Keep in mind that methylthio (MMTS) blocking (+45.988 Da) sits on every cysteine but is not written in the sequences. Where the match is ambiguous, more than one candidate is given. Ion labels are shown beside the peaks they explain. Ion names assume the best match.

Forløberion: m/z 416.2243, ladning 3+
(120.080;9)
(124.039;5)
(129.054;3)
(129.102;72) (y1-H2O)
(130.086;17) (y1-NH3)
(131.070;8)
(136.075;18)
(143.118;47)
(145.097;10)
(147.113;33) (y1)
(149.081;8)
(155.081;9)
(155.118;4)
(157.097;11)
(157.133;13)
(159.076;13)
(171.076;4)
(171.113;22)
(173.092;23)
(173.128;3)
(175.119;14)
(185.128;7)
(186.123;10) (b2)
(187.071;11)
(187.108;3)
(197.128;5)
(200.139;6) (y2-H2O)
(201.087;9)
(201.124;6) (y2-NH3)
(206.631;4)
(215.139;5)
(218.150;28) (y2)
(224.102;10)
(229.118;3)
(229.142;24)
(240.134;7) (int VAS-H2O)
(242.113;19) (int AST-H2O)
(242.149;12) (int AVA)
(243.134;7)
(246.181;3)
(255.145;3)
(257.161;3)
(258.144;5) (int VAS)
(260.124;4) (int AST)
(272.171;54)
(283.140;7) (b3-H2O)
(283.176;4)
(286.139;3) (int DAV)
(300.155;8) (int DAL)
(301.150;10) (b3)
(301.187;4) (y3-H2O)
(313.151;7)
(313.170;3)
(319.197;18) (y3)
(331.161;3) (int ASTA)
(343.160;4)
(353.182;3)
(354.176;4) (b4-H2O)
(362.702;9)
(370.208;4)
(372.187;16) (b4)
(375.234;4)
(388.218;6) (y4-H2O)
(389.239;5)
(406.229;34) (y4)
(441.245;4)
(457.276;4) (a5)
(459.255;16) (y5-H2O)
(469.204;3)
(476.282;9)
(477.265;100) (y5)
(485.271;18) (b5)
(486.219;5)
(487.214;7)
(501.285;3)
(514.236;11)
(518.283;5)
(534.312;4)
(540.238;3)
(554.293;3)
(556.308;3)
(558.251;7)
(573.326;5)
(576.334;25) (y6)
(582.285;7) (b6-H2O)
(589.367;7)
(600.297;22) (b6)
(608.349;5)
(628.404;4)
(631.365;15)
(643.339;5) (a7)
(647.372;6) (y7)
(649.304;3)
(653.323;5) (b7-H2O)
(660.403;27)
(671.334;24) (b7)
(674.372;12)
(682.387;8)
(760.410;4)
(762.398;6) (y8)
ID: GKDALDAVASTAK
Assignment confidence: confident
Modifications: none
Elemental formula: C52H91N15O20
Calculated monoisotopic mass: 1245.6565 Da
Intensity explained: 50%
Cleavages seen: 11 of 12
Neutral mass: 1245.651 Da
Order not fixed by the main ion series: G1-K2

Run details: The origin of the sample is Marchantia polymorpha. The digesting enzyme was trypsin. Acquisition: HCD on Orbitrap Exploris 480.